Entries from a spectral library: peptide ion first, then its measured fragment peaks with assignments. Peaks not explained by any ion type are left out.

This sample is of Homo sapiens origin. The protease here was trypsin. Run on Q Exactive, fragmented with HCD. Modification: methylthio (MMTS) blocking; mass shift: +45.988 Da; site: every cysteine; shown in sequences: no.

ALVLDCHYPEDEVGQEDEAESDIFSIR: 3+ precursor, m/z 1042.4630
217.08  5 (int ES)
227.07  5 (int ED-H2O)
227.10  2 (int PE)
245.08  13 (int ED)
258.11  4 (int QE)
284.20  29 (b3)
285.16  4 (int VGQ)
288.20  9 (y2)
298.10  9 (int DEA-H2O)
298.14  2 (int SDI-H2O)
315.13  8 (int GQE)
316.11  2 (int DEA)
316.15  2 (int SDI)
342.13  10 (int PED)
356.11  14 (int EDE-H2O)
358.21  2 (y3-NH3)
373.13  5 (int QED)
374.12  3 (int EDE)
375.23  42 (y3)
402.09  4 (int DCH)
430.15  4 (int GQED)
450.12  3 (int CHY)
512.30  3 (b5)
515.18  4 (int LDCH)
522.30  49 (y4)
565.15  4 (int DCHY)
570.24  3 (int PEDEV)
635.39  64 (y5)
716.30  7 (b12^2)
750.41  25 (y6)
760.85  3 (y13-H2O^2)
761.34  4 (y13-NH3^2)
770.37  13 (a7)
798.36  33 (b7)
837.44  88 (y7)
922.89  3 (b16^2)
933.43  15 (a8)
948.48  8 (y8-H2O)
961.43  80 (b8)
966.49  100 (y8)
1037.52  95 (y9)
1166.57  56 (y10)
1187.52  9 (b10)
1263.58  9 (y11-H2O)
1281.59  79 (y11)
1302.55  19 (b11)
1392.62  11 (y12-H2O)
1393.61  12 (y12-NH3)
1410.63  52 (y12)
1413.59  8 (b12-H2O)
1431.59  57 (b12)
1521.67  4 (y13-NH3)
1530.66  47 (b13)
1578.69  10 (y14-NH3)
1595.71  31 (y14)
1715.72  10 (b15)
Probability: 0.99

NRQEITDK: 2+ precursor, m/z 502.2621
74.06  13 (immonium T)
84.04  3 (immonium E-H2O)
84.08  89 (immonium K-NH3)
86.10  33 (immonium L/I)
87.06  3 (a1)
88.04  9 (immonium D)
101.07  2 (immonium Q)
101.11  3 (immonium K)
102.06  3 (immonium E)
129.10  87 (y1-H2O)
130.09  71 (y1-NH3)
147.11  99 (y1)
217.08  8 (int TD)
244.13  12 (y2-H2O)
245.11  8 (y2-NH3)
254.12  8 (b2-NH3)
262.14  58 (y2)
264.63  4 (b4^2)
271.15  17 (b2)
345.18  4 (y3-H2O)
362.69  2 (b6-H2O^2)
363.19  35 (y3)
371.70  3 (b6^2)
382.18  3 (b3-NH3)
399.21  8 (b3)
476.27  8 (y4)
493.26  16 (prec-H2O^2)
493.75  22 (prec-NH3^2)
500.26  14 (a4)
511.22  10 (b4-NH3)
528.25  100 (b4)
613.34  10 (a5)
624.31  4 (b5-NH3)
641.34  49 (b5)
714.39  13 (a6)
724.37  12 (b6-H2O)
742.38  29 (b6)
839.39  3 (b7-H2O)
840.39  8 (b7-NH3)
857.41  58 (b7)
Probability: 0.99

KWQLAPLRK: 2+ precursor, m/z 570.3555
84.04  16 (immonium Q-NH3)
84.08  100 (immonium K-NH3)
86.10  43 (immonium L/I)
101.07  42 (immonium Q)
129.10  91 (y1-H2O)
130.09  10 (y1-NH3)
147.11  10 (y1)
159.09  12 (immonium W)
298.15  11 (b2-NH3)
513.35  12 (y4)
584.38  13 (y5)
697.46  14 (y6)
825.53  35 (y7)
Probability: 0.99

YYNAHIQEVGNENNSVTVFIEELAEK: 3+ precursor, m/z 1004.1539
229.09  10 (int NN)
276.16  8 (y2)
299.14  29 (a2)
347.19  16 (y3)
460.28  12 (y4)
649.27  28 (b5)
718.36  30 (y6)
762.36  50 (b6)
831.44  16 (y7)
867.39  12 (b15^2)
890.41  15 (b7)
978.51  92 (y8)
1019.46  38 (b8)
1077.58  49 (y9)
1118.52  43 (b9)
1178.64  100 (y10)
1277.70  16 (y11)
1364.74  15 (y12)
Probability: 0.99